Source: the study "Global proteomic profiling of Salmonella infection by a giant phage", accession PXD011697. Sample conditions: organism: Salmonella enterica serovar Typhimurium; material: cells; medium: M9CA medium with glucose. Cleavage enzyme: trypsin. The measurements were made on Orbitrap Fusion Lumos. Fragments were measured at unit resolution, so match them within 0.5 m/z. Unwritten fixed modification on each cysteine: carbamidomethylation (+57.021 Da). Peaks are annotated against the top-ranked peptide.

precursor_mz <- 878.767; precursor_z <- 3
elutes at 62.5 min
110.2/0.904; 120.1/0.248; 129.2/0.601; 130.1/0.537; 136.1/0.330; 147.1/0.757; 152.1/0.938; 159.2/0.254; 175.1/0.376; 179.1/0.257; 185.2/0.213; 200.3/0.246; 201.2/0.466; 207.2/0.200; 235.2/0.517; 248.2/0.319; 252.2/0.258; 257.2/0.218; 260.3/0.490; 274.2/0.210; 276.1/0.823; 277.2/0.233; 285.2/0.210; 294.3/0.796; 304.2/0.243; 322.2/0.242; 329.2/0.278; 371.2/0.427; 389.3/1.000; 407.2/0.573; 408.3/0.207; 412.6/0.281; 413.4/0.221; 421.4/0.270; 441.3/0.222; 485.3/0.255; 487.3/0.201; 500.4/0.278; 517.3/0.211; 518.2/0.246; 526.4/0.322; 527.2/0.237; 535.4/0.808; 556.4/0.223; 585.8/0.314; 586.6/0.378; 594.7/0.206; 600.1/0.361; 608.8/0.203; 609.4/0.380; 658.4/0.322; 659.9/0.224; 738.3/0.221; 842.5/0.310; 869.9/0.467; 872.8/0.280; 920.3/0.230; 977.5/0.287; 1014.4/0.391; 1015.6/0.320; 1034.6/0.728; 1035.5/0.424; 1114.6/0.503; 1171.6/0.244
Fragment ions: none made
Call: unidentified